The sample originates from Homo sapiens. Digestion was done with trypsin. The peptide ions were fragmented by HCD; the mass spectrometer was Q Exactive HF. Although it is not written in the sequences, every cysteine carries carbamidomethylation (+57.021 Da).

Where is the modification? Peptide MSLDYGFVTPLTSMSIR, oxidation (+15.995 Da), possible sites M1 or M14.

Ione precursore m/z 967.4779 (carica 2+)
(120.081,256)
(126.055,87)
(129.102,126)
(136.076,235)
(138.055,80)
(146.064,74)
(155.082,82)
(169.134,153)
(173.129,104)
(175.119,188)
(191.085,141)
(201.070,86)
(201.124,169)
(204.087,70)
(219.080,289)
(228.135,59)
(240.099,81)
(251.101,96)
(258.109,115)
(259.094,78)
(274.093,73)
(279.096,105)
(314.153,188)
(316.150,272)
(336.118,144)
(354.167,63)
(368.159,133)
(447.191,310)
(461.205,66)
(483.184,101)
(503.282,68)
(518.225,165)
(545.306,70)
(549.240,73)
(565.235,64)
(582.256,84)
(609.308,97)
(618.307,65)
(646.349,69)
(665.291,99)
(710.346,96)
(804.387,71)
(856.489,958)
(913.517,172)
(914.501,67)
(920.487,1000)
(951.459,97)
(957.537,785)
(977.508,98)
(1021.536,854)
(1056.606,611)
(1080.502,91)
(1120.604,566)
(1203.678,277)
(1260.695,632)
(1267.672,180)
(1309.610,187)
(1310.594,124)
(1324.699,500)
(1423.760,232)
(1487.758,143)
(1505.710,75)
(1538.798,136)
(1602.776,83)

The site that agrees with y8 at 920.487, y9 at 1021.536 and y10 at 1120.604 is M14 and not M1. The modified site is M14, giving MSLDYGFVTPLTSM[Oxidation]SIR.

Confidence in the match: very high, 99%
Peaks accounted for:
m/z 920.487: y8
m/z 856.489: y8-CH4SO
m/z 1021.536: y9
m/z 957.537: y9-CH4SO
m/z 1260.695: y12-CH4SO
m/z 1056.606: y10-CH4SO
m/z 1120.604: y10
m/z 1324.699: y12
m/z 447.191: b4
m/z 219.080: b2
m/z 1203.678: y11-CH4SO
m/z 316.150: internal SLD
m/z 120.081: immonium F
m/z 136.076: immonium Y
m/z 1423.760: y13-CH4SO
m/z 314.153: b3-H2O
m/z 175.119: y1
m/z 1267.672: y11
m/z 201.124: internal SL
m/z 336.118: internal DYG
m/z 1487.758: y13
m/z 191.085: a2
m/z 368.159: internal YGF
m/z 279.096: internal DY
m/z 173.129: internal SL-CO
m/z 483.184: internal DYGF
m/z 609.308: y5
m/z 710.346: y6
m/z 251.101: internal DY-CO
m/z 201.070: b2-H2O
m/z 1602.776: y14
m/z 545.306: y5-CH4SO
m/z 646.349: y6-CH4SO